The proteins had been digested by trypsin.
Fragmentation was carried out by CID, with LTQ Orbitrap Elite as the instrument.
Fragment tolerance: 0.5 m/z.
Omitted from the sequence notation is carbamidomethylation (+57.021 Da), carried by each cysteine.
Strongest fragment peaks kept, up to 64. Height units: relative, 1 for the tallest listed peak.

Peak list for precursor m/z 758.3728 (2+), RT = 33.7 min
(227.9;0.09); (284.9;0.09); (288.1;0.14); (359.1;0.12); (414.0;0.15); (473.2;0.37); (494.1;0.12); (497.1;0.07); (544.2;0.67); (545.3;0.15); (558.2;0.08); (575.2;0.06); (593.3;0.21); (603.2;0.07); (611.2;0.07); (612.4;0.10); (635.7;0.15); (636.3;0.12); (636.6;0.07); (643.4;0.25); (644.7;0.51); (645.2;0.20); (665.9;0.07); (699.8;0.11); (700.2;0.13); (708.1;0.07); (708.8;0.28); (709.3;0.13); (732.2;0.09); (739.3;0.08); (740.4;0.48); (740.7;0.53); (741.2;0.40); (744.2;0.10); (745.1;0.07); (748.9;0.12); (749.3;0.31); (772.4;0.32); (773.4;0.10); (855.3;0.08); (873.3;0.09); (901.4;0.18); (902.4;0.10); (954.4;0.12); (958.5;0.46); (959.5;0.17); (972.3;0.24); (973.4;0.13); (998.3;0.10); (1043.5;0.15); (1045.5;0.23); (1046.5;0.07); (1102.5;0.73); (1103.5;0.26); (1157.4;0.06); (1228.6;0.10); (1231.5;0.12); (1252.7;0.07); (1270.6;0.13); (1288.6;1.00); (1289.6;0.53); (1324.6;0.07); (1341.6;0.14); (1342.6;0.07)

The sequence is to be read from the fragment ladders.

The precursor at m/z 758.3728 with charge 2+ has a neutral mass of 1514.731 Da.

y ions: C-terminus first, starting mass water plus a proton (19.018):
y2 288.1: +269.1 = a gap that could be L/I + R
y3 359.1: +71.0 = A
y4 473.2: +114.1 = N
y5 544.2: +71.0 = A
y6 643.4: +99.2 = V
y7 772.4: +129.0 = E
y8 901.4: +129.0 = E
y9 958.5: +57.1 = G
y10 1045.5: +87.0 = S
y11 1102.5: +57.0 = G
y12 1231.5: +129.0 = E
y13 1288.6: +57.1 = G
Step from the final y ion to the whole peptide (MH+): 227.1 = a gap that could be A + R, or K/Q + V, or L/I + N

Starting from a proton (1.007), the b series reads from the N-terminus:
b 414.0: +413.0 = a gap of unknown composition
b 558.2: +144.2 = a gap that could be G + S
b 744.2: +186.0 = a gap that could be W, or A + D, or E + G, or S + V
b 873.3: +129.1 = E
b 972.3: +99.0 = V
b 1043.5: +71.2 = A
b 1157.4: +113.9 = N
b 1228.6: +71.2 = A
b 1341.6: +113.0 = L/I
End of the b ladder to MH+ - H2O: 156.1 = R

The steps fix <gap 227.1>GEGSGEEVANALR, where a mass stands for residues that they leave open. L is written for L/I.

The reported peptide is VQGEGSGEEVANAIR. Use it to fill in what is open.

227.1: VQ, 227.127 by calculation
Its calculated mass is 1514.732 Da, and the precursor gives 1514.731.

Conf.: 99%
Assignments:
288.1 → y2+ +IR
359.1 → y3+ +A
473.2 → y4+ +N
544.2 → y5+ +A
643.4 → y6+ +V
772.4 → y7+ +E
901.4 → y8+ +E
958.5 → y9+ +G
1045.5 → y10+ +S
1102.5 → y11+ +G
1231.5 → y12+ +E
1288.6 → y13+ +G
644.7 → y13++
708.8 → y14++ +Q
414.0 → b4+
558.2 → b6+ +GS
744.2 → b8+ +GE
873.3 → b9+ +E
972.3 → b10+ +V
1043.5 → b11+ +A
1157.4 → b12+ +N
1228.6 → b13+ +A
1341.6 → b14+ +I
1270.6 → y13-H2O+
699.8 → y14-H2O++
855.3 → b9-H2O+
954.4 → b10-H2O+
1324.6 → b14-NH3+
749.3 → precursor-H2O++
545.3 → y5+ isotope
773.4 → y7+ isotope
902.4 → y8+ isotope
959.5 → y9+ isotope
973.4 → b10+ isotope
1046.5 → y10+ isotope
1103.5 → y11+ isotope
1289.6 → y13+ isotope
1342.6 → b14+ isotope